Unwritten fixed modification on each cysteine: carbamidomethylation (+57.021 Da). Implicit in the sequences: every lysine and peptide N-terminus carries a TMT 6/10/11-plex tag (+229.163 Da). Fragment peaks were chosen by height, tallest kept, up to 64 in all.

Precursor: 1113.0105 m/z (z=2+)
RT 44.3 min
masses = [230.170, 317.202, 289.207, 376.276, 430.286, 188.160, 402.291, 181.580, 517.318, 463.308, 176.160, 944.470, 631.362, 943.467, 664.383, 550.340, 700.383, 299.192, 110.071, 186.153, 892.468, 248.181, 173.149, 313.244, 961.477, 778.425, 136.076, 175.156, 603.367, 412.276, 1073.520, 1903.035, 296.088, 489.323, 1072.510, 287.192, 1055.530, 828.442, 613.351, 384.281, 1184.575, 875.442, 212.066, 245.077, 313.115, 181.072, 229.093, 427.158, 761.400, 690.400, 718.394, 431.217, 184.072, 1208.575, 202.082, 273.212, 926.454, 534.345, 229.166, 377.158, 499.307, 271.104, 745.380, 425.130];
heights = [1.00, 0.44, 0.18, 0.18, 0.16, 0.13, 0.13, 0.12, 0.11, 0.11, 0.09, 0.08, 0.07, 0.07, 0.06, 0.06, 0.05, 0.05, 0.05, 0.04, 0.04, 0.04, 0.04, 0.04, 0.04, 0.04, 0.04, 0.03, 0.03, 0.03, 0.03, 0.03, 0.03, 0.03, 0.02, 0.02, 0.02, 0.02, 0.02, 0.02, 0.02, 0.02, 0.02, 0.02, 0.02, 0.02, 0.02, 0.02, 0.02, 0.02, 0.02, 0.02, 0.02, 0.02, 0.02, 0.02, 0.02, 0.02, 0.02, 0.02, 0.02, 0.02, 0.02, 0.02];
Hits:
  SISNS(+79.97)QDEYNNNSSK (almost certain)
Calculated monoisotopic mass: 2224.0051 Da
Precursor mass error: +0.6 ppm
Explained intensity: 75%
Bonds covered: 12 of 14
Protein: Epsin-like protein, putative (PF3D7_1245800, Q8I4X4)
Position in protein: 338-352
Species: Plasmodium falciparum
Residues the ladder does not order: S5-D7
Annotation: y1 (376.28), y2 (463.31), y3 (550.34), y4 (664.38), y5 (778.43), y6 (892.47), y7 (1055.53), y8 (1184.58), b1 (317.20), b2 (430.29), b3 (517.32), b4 (631.36), y5-NH3 (761.40), y6-NH3 (875.44), b2-H2O (412.28), b3-H2O (499.31), b4-H2O (613.35), b5-H3PO4 (700.38), b6-H3PO4 (828.44), b7-H3PO4 (943.47), b8-H3PO4 (1072.51), a1 (289.21), a2 (402.29), a3 (489.32), a4 (603.37), SN-H2O internal (184.07), SN internal (202.08), NN internal (229.09), DE internal (245.08), imm(Y) (136.08), cleaved tag (230.17), b7-H3PO4 isotope (944.47), b8-H3PO4 isotope (1073.52)

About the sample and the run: Origin (species): Plasmodium falciparum 3D7. Sample conditions: strain: 3D7 DiCre PP7-HA:loxP; material: schizonts (saponin-lysed parasite pellet); medium: RPMI 1640 with Albumax II in human erythrocytes; extract: SMOAC phosphopeptide enrichment, basic reversed-phase fractionation; tmt channels: vehicle (DMSO) vs rapamycin-induced PP7 disruption, 5 each; fraction: fraction 4. Protease used: trypsin. Fragmentation by HCD; spectra measured on Orbitrap Eclipse.